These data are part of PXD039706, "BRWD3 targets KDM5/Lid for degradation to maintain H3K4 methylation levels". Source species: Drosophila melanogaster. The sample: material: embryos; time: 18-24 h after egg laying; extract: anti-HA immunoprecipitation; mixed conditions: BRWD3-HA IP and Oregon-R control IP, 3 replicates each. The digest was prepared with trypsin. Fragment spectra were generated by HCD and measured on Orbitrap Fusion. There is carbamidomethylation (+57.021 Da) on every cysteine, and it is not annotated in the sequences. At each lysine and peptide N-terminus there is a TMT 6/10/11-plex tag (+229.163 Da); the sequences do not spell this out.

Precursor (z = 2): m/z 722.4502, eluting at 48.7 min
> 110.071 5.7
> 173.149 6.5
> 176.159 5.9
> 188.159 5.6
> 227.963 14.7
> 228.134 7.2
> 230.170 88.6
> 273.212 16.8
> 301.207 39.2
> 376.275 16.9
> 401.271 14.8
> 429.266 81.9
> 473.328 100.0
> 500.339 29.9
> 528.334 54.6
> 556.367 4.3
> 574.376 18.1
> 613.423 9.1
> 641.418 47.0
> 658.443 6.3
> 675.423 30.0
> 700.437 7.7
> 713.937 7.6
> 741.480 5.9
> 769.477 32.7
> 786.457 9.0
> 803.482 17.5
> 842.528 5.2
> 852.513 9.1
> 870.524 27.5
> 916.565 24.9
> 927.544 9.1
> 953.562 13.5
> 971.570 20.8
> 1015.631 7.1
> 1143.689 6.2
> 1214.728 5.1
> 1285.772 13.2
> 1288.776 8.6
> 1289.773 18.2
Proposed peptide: AQVLQTTPK
Probability: 99%
Calculated monoisotopic mass: 1442.8863 Da
Mass error: -0.3 ppm
Cleavages seen: 8 of 8
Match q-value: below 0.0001
Precursor neutral mass: 1442.886 Da
Order not fixed by the main ion series: none
Explained peaks:
> 110.071 5.7 = ?
> 173.149 6.5 = ?
> 176.159 5.9 = ?
> 188.159 5.6 = ?
> 227.963 14.7 = ?
> 228.134 7.2 = internal QV
> 230.170 88.6 = whole tag
> 273.212 16.8 = a1
> 301.207 39.2 = b1
> 376.275 16.9 = y1
> 401.271 14.8 = a2
> 429.266 81.9 = b2
> 473.328 100.0 = y2
> 500.339 29.9 = a3
> 528.334 54.6 = b3
> 556.367 4.3 = y3-18
> 574.376 18.1 = y3
> 613.423 9.1 = a4
> 641.418 47.0 = b4
> 658.443 6.3 = ?
> 675.423 30.0 = y4
> 700.437 7.7 = ?
> 713.937 7.6 = parent-17^2
> 741.480 5.9 = a5
> 769.477 32.7 = b5
> 786.457 9.0 = y5-17
> 803.482 17.5 = y5
> 842.528 5.2 = a6
> 852.513 9.1 = b6-18
> 870.524 27.5 = b6
> 916.565 24.9 = y6
> 927.544 9.1 = ?
> 953.562 13.5 = b7-18
> 971.570 20.8 = b7
> 1015.631 7.1 = y7
> 1143.689 6.2 = y8
> 1214.728 5.1 = ?
> 1285.772 13.2 = ?
> 1288.776 8.6 = ?
> 1289.773 18.2 = ?